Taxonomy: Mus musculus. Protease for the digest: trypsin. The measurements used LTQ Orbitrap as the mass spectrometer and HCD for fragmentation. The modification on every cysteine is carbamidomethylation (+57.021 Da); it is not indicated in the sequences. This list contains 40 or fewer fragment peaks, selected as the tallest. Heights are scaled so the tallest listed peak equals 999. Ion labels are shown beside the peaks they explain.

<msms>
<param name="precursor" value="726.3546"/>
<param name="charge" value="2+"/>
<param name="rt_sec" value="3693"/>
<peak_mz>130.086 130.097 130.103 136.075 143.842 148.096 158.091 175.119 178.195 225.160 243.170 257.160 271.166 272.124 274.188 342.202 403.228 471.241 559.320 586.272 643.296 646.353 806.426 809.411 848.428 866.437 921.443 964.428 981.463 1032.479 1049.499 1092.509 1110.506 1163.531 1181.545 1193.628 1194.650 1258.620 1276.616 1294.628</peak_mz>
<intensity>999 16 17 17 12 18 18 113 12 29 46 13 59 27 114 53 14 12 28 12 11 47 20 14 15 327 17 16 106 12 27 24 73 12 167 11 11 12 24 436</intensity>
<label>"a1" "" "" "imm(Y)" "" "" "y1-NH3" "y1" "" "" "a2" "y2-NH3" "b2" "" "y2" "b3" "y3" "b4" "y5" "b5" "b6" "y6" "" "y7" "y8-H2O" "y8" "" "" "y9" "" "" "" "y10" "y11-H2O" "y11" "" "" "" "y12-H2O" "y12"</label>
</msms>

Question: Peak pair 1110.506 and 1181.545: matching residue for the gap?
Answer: The interval measures 71.039 and matches alanine (A), residue mass 71.037.

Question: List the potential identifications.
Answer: (me2)-ELAEDGYSGVEVR (fairly high)

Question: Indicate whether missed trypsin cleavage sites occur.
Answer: None were missed.

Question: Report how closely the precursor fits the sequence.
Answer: Error +0.5 ppm vs. calculated m/z 726.3543.

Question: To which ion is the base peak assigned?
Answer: The ion at m/z 130.086 is a1, corresponding to the first residue (E), charge 1+, minus CO.